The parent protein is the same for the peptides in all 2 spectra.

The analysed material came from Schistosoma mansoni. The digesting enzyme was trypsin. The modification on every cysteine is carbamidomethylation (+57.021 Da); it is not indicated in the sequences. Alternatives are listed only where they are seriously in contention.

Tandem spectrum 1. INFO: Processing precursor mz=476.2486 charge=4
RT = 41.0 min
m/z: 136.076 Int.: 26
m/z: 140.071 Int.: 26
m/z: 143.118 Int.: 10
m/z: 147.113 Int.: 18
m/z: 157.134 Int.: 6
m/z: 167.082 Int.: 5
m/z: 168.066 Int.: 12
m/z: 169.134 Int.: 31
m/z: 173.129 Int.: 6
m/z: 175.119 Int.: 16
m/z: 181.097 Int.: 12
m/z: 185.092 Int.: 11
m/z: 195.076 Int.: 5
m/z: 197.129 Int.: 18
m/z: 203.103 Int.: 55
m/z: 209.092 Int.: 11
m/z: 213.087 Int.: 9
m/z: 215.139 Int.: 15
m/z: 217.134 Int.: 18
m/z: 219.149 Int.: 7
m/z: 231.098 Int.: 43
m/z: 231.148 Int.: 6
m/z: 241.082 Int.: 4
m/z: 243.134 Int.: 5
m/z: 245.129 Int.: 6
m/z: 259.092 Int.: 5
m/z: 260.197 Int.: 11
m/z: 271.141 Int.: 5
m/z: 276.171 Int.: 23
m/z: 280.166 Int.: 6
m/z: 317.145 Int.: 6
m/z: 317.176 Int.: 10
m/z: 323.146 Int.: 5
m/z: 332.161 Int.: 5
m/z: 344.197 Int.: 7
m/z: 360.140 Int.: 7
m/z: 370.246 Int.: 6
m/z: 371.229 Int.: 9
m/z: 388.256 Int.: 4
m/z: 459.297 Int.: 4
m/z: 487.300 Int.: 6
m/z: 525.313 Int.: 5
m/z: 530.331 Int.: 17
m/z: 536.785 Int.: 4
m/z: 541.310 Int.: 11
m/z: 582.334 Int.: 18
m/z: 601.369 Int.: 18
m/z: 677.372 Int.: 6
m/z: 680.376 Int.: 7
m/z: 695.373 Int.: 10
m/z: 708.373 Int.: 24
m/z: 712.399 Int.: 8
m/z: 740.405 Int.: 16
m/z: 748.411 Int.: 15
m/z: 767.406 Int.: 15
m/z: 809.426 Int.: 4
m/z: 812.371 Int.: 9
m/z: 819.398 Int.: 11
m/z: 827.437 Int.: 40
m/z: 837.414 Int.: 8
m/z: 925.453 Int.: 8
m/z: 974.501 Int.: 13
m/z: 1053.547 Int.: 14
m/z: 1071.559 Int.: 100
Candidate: TEEPVFKPFSGTGHQLK - confident, 99%
Fragment matches: y1 147.113; y2 260.197; y3 388.256; y4 525.313; y5 582.334; y7 740.405; y8 827.437; y9 974.501; y10 1071.559; b2 231.098; b3 360.140; y3-H2O 370.246; y3-NH3 371.229; y8-H2O 809.426; y10-H2O 1053.547; b2-H2O 213.087; a2 203.103; int PV-CO 169.134; int PV 197.129; int PF-CO 217.134; int EE-H2O 241.082; int PF 245.129; int EE 259.092; int FK 276.171; int GHQ 323.146; int PFS 332.161; int PVF 344.197

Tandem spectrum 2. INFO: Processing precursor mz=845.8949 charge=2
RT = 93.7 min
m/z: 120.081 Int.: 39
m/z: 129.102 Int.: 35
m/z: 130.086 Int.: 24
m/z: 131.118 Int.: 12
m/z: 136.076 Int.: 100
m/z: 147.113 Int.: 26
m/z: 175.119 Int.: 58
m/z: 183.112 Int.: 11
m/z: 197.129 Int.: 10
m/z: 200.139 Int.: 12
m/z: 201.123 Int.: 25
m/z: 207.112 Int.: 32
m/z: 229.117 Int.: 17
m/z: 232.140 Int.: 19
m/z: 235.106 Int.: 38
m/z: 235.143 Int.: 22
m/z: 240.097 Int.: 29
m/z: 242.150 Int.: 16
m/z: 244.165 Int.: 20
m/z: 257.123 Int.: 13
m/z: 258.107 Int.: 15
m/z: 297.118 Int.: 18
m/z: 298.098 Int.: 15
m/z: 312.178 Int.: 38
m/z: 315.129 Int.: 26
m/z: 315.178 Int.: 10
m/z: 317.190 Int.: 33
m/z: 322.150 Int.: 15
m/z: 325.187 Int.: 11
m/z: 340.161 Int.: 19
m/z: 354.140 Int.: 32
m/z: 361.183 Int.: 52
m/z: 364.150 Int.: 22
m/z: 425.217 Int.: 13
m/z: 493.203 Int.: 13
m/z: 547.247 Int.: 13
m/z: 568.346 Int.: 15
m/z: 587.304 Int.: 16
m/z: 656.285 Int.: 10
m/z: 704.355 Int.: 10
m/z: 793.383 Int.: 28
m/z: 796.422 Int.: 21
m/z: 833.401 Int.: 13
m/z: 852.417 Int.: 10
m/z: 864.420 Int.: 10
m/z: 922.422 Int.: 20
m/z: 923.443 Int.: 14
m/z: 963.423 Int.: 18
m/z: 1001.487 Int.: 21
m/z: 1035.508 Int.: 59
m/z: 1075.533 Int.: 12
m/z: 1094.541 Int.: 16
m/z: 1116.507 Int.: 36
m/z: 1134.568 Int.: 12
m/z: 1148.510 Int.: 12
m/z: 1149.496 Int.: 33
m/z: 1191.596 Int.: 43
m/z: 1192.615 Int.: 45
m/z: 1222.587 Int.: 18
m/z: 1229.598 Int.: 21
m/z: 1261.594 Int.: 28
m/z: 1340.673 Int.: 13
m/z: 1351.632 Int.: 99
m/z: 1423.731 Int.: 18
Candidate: TTHCGVLEFVADEGR - confident, 99%
Fragment matches: y1 175.119; y2 232.140; y3 361.183; y5 547.247; y7 793.383; y8 922.422; y9 1035.508; y10 1134.568; y11 1191.596; y12 1351.632; b3 340.161; b6 656.285; y11-H2O++ 587.304; b3-H2O 322.150; imm(F) 120.081

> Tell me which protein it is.
Putative ubiquitin fusion degradaton protein (A0A3Q0KUV5).

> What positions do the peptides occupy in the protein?
TTHCGVLEFVADEGR (70-84), TEEPVFKPFSGTGHQLK (284-300).

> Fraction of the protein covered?
11% of the protein: 32 of 304 residues.